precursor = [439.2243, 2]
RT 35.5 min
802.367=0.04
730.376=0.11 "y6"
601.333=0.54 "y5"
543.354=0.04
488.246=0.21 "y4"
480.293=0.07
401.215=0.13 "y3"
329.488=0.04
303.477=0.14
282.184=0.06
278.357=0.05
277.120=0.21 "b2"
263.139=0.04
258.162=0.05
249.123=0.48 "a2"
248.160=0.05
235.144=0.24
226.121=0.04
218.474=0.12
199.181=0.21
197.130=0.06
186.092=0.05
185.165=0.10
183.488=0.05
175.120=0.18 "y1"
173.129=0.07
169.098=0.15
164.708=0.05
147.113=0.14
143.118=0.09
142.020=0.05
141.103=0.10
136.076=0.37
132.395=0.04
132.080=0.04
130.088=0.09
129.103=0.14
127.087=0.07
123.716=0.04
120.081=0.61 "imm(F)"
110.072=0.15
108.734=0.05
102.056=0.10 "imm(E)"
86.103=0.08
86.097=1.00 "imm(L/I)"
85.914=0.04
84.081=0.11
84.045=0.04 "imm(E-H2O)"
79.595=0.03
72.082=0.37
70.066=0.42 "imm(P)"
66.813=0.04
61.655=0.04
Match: FELSPER 98%
Monoisotopic mass: 876.4341 Da
Precursor error: -0.1 ppm
Matched intensity: 52%
Backbone bonds with an ion: 5 of 6
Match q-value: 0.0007
Observed mass: 876.434 Da
Order not shown by the fragments: P5-E6

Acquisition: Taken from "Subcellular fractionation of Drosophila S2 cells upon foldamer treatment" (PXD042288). organism=Drosophila melanogaster. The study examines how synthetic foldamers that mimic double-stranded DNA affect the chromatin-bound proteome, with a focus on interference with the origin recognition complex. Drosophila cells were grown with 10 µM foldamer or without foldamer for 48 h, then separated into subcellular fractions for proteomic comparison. Sample details: material: cultured cells; medium: Schneider's Drosophila medium; time: 48 h. Digestion enzyme: trypsin. Instrument: Q Exactive HF, HCD.